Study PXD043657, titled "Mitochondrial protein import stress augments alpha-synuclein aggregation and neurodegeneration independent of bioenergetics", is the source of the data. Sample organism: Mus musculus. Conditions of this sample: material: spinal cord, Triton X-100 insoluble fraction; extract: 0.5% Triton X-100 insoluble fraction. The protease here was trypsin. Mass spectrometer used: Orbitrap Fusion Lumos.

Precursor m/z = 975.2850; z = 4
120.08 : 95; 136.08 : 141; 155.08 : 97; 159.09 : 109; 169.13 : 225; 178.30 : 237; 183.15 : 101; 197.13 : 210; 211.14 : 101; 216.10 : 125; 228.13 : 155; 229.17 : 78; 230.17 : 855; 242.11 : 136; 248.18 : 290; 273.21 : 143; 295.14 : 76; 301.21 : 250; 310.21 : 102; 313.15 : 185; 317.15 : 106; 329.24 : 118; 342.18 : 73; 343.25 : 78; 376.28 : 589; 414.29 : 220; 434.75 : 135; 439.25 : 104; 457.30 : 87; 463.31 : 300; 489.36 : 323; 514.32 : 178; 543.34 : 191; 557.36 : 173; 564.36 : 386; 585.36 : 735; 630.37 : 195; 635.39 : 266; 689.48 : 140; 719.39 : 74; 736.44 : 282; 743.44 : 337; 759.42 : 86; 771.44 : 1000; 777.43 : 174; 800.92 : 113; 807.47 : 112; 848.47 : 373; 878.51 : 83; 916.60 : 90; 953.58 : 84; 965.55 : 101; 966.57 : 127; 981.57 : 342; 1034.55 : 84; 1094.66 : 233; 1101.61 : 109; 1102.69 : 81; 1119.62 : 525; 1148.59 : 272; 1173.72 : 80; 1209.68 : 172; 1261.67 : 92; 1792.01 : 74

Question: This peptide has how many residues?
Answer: Residue count: 33.

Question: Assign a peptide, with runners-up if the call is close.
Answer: [TMT6plex]-VQGAWPLIDNNYLNVQVTNTPVLPGSAATATSK[TMT6plex]
Match confidence: firm, 99%

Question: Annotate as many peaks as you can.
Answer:
| m/z | ion |
|---|---|
| 771.44 | b(5) |
| 230.17 | tag ion |
| 585.36 | b(4) |
| 376.28 | y(1) |
| 1119.62 | y(10) |
| 564.36 | y(3) |
| 981.57 | b(7) |
| 743.44 | a(5) |
| 463.31 | y(2) |
| 736.44 | y(5) |
| 635.39 | y(4) |
| 1094.66 | b(8) |
| 169.13 | int(PV-CO) |
| 197.13 | int(PV) |
| 313.15 | int(NTP) |
| 514.32 | b(3) |
| 557.36 | a(4) |
| 1209.68 | b(9) |
| 228.13 | int(LN) |
| 136.08 | imm. Y |
| 242.11 | int(PGS) |
| 216.10 | int(TN) |
| 329.24 | b(1) |
| 807.47 | y(6) |
| 1101.61 | y(10)-H2O |
| 159.09 | imm. W |
| 317.15 | int(TNT) |
| 439.25 | int(PLID) |
| 310.21 | int(PVL) |
| 183.15 | int(PL-CO) |
| 211.14 | int(PL) |
| 965.55 | y(8) |
| 155.08 | int(PG) |
| 457.30 | b(2) |
| 953.58 | a(7) |
| 878.51 | y(7) |
| 295.14 | int(NTP-H2O) |
| 342.18 | int(NVQ) |

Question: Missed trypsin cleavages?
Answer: No site was missed.